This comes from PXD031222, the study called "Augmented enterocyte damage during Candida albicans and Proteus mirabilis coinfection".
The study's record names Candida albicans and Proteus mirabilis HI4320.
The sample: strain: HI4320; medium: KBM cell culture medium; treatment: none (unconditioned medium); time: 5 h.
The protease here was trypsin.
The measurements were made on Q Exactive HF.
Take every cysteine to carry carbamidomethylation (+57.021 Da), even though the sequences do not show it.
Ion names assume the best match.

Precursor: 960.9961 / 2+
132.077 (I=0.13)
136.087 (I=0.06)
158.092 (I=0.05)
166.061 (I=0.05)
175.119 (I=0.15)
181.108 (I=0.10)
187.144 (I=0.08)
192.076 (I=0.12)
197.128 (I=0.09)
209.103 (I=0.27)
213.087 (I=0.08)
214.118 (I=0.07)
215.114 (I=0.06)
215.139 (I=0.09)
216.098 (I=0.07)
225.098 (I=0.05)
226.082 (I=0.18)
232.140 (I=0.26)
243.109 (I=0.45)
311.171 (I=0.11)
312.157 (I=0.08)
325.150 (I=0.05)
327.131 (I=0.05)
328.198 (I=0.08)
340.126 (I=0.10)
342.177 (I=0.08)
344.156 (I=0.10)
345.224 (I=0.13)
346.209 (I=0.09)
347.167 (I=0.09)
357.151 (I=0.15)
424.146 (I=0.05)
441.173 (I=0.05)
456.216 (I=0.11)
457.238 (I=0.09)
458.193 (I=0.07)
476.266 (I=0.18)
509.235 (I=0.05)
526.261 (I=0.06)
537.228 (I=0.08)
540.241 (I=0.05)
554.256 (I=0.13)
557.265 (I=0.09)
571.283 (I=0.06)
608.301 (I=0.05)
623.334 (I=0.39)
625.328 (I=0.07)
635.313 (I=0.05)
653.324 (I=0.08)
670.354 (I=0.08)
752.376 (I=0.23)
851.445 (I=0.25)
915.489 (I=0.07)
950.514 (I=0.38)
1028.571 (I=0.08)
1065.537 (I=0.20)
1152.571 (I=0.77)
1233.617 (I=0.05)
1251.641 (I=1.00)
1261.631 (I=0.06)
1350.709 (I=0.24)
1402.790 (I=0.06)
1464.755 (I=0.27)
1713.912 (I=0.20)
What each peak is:
m/z 175.119: y1 +R
m/z 232.140: y2 +G
m/z 345.224: y3 +L
m/z 476.266: y4 +M
m/z 623.334: y5 +F
m/z 752.376: y6 +E
m/z 851.445: y7 +V
m/z 950.514: y8 +V
m/z 1065.537: y9 +D
m/z 1152.571: y10 +S
m/z 1251.641: y11 +V
m/z 1350.709: y12 +V
m/z 1464.755: y13 +N
m/z 215.139: b2 +LT
m/z 457.238: b4 +NQ
m/z 571.283: b5 +N
m/z 670.354: b6 +V
m/z 158.092: y1-NH3
m/z 215.114: y2-NH3
m/z 328.198: y3-NH3
m/z 197.128: b2-H2O
m/z 311.171: b3-H2O
m/z 312.157: b3-NH3
m/z 554.256: b5-NH3
m/z 653.324: b6-NH3
m/z 187.144: a2
m/z 214.118: internal NV
m/z 216.098: internal TN
m/z 243.109: internal NQ
m/z 342.177: internal QNV
m/z 344.156: internal TNQ
m/z 357.151: internal NQN
Top hit: LTNQNVVSDVVEFMLGR
Certainty: confident
Runners-up: none
Precursor error: +0.1 ppm; Source protein: Glycine--tRNA ligase beta subunit (glyS, B4EZ95); Organism: Proteus mirabilis; Observed mass: 1919.978 Da; Residues the ladder does not order: L1-T2, N3-Q4
Another precursor seems to contribute: AHPDVFNILLQVLDDGR, 2+, precursor 961.51. Ions: b2 209.103, y3 347.167, y8 915.489, y9 1028.571, y15 1713.912